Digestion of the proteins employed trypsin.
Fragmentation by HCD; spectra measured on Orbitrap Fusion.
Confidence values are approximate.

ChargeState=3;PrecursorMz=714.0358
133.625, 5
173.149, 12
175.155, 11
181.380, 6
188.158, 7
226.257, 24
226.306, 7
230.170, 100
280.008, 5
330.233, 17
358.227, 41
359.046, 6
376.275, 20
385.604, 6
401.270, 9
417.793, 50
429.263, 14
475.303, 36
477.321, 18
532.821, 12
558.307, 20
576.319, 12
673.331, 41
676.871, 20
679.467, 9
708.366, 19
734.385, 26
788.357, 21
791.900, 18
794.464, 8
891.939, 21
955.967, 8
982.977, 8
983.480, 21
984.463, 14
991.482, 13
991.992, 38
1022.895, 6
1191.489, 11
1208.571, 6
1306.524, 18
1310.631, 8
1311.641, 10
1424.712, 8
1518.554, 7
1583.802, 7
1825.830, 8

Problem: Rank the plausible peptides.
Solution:
#1 [TMT6plex]-QAEN[Deamidated]DSSNDDK[TMT6plex]TK[TMT6plex]: 99%

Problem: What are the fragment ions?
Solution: {"230.17": "tag ion", "330.23": "a1", "358.23": "b1", "376.28": "y1", "401.27": "a2", "417.79": "y3^2", "429.26": "b2", "475.30": "y4^2", "477.32": "y2", "532.82": "y5^2", "558.31": "b3", "673.33": "b4", "676.87": "y8^2", "708.37": "parent-17^3", "734.39": "y9^2", "788.36": "b5", "791.90": "y10^2", "891.94": "y12^2", "1191.49": "b9", "1306.52": "b10"}

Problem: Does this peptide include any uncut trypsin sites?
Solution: The peptide has 1, after K11.

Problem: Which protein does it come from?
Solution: Serrate RNA effector molecule homolog (SRRT, Q9BXP5), residues 314 to 326.